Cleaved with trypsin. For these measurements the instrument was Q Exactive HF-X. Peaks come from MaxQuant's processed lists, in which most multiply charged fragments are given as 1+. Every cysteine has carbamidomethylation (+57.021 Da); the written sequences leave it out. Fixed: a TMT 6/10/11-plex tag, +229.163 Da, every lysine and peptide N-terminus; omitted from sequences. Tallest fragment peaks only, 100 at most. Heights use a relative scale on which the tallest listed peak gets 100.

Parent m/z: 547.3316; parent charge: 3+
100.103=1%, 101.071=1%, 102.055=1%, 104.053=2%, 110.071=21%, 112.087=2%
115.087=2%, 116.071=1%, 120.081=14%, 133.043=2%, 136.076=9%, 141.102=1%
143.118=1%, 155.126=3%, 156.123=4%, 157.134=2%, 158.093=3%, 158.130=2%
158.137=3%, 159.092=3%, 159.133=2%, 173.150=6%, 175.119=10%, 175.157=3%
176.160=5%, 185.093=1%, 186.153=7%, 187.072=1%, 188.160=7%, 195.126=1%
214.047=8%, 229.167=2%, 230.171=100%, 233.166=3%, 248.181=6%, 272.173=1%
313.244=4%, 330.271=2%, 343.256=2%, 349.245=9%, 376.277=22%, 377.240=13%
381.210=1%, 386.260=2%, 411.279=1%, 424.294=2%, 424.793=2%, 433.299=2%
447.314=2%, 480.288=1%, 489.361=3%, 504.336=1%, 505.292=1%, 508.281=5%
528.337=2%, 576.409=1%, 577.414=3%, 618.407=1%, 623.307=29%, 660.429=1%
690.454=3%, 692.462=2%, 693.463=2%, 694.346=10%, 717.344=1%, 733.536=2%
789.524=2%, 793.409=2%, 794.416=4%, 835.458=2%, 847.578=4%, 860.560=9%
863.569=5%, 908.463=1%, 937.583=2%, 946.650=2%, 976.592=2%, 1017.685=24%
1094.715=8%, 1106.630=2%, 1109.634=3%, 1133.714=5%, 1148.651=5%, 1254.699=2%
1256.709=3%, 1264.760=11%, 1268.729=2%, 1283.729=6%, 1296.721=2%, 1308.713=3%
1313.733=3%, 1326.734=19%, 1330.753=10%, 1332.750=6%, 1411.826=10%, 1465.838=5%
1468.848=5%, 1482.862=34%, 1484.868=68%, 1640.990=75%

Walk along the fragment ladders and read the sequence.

The neutral mass of the precursor (m/z 547.3316, 3+) is 1638.973 Da.

y series, C-terminal end first, starting from the mass of water plus a proton (19.018):
y1 376.277: +357.259 = K(+229.16)
y2 733.536: +357.259 = K(+229.16)
y3 847.578: +114.042 = N
y4 946.650: +99.072 = V
y5 1017.685: +71.035 = A
The last y ion falls 622.30 short of MH+, which corresponds to a gap (residues unknown)

b series, read from the N-terminus, starting from a proton (1.007):
b1 377.240: +376.233 = F with the terminal +229.16
b2 508.281: +131.041 = M
b3 623.307: +115.026 = D
b4 694.346: +71.039 = A
b5 793.409: +99.063 = V
Gap from the last b ion to MH+ - H2O: 828.56 = a gap (residues unknown)

The match is the peptide FMDAVNKK. Its calculated mass is 1638.974 Da.

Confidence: very strong, 99%
Fragment matches:
imm(M): 104.05
imm(F): 120.08
whole tag: 230.17
a(1): 349.25
y(1): 376.28
b(1): 377.24
y(3)++: 424.29
y(3)++ iso1: 424.79
a(2): 480.29
b(2): 508.28
b(3): 623.31
b(4): 694.35
y(2): 733.54
b(5): 793.41
y(3): 847.58
y(4): 946.65
y(5): 1017.69